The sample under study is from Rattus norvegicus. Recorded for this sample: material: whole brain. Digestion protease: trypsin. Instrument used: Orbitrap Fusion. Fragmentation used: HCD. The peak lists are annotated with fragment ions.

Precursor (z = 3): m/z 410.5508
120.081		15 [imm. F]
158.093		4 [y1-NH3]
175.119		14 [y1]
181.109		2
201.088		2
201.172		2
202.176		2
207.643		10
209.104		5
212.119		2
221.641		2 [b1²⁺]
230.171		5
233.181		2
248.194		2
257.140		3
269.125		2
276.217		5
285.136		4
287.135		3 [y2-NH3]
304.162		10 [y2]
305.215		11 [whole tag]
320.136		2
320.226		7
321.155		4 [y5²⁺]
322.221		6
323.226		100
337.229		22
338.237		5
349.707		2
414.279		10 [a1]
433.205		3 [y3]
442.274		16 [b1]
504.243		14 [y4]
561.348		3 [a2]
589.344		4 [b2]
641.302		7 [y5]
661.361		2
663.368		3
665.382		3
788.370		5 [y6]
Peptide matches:
1. [TMTpro]-HFHAEER - 0.99
Mods: a TMTpro tag on the N-terminus
Monoisotopic mass: 1228.6274 Da
Mass error: +2.6 ppm
Matched intensity: 39%
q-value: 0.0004
Neutral mass: 1228.631 Da